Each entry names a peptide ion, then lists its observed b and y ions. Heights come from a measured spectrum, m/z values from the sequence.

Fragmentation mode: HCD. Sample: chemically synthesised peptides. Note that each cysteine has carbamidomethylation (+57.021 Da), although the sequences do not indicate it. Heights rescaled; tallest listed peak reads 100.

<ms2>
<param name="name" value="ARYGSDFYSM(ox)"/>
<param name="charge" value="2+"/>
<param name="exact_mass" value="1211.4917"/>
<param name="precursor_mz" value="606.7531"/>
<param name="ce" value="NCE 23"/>
<mz>166.053 228.146 253.085 416.149 480.714 524.230 535.262 563.217 650.289 797.358 960.421 985.361 1047.453</mz>
<intensity>47 3 86 16 3 6 2 4 12 32 100 3 48</intensity>
<ion>"y1+" "b2+" "y2+" "y3+" "b8++" "b9++" "b5+" "y4+" "b6+" "b7+" "b8+" "y8+" "b9+"</ion>
</ms2>

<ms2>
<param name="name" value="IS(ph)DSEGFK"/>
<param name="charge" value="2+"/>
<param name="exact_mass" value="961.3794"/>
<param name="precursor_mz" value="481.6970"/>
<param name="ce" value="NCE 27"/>
<mz>147.113 281.090 294.181 351.203 480.245 567.277 682.304 849.303</mz>
<intensity>67 15 11 44 12 52 55 100</intensity>
<ion>"y1+" "b2+" "y2+" "y3+" "y4+" "y5+" "y6+" "y7+"</ion>
</ms2>

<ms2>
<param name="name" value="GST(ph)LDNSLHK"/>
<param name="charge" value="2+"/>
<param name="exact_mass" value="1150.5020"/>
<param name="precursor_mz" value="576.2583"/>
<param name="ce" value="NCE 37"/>
<mz>145.061 147.113 284.172 299.669 326.075 357.182 397.256 413.725 484.288 598.331 713.358 826.442</mz>
<intensity>8 20 53 1 11 2 8 8 13 36 100 46</intensity>
<ion>"b2+" "y1+" "y2+" "y5++" "b3+" "y6++" "y3+" "y7++" "y4+" "y5+" "y6+" "y7+"</ion>
</ms2>

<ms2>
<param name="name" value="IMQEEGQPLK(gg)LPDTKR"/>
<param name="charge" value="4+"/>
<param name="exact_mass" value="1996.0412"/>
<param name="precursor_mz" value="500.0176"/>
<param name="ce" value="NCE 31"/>
<mz>175.119 202.634 245.132 303.214 308.674 365.216 373.190 394.572 404.262 486.285 502.233 519.289 542.827 584.979 591.354 616.341 631.276 655.383 683.894 688.297 729.425 748.415 812.936 816.356 971.563 1084.647 1181.700</mz>
<intensity>6 9 5 2 9 4 5 21 9 14 5 4 10 1 100 45 5 1 3 4 19 2 4 3 9 2 2</intensity>
<ion>"y1+" "y3++" "b2+" "y2+" "y5++" "y6++" "b3+" "y9+++" "y3+" "y7++" "b4+" "y4+" "y8++" "y14+++" "y9++" "y5+" "b5+" "y10++" "y11++" "b6+" "y6+" "y12++" "y13++" "b7+" "y7+" "y8+" "y9+"</ion>
</ms2>